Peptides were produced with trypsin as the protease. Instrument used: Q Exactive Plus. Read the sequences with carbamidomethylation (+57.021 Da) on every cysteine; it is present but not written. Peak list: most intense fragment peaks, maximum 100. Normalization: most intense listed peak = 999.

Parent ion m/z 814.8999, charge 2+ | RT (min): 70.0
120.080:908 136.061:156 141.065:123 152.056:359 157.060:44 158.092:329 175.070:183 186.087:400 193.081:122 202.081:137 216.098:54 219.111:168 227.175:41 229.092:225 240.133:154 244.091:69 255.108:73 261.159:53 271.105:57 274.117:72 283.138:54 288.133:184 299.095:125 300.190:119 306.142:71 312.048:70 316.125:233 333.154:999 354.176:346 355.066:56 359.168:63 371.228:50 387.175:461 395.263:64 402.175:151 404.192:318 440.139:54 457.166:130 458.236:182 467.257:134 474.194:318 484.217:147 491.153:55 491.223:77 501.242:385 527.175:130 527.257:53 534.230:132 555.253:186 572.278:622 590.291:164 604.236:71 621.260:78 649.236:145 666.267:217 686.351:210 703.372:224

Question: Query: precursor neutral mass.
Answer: Result 1627.785 Da; calc: (m/z − 1.00728) × 2.

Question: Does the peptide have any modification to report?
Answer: No, none.

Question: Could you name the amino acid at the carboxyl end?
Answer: It is serine (S).

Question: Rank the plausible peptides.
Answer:
  NAFASVILFGTNNSSS | confident, 99%

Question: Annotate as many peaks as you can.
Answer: 333.154 [b3+] | 120.080 [F immonium] | 572.278 [b6-H2O+] | 186.087 [b2+] | 158.092 [a2+] | 404.192 [b4+] | 474.194 [b5-NH3+] | 316.125 [b3-NH3+] | 229.092 [internal NN] | 703.372 [b7+] | 666.267 [y7+] | 686.351 [b7-NH3+] | 288.133 [internal FAS-H2O] | 175.070 [y2-H2O+] | 219.111 [internal AF] | 590.291 [b6+] | 649.236 [y7-NH3+] | 202.081 [internal NS] | 193.081 [y2+] | 300.190 [internal SVI] | 491.223 [b5+] | 306.142 [internal FAS] | 216.098 [internal TN] | 261.159 [internal LF] | 371.228 [internal ASVI] | 227.175 [internal IL]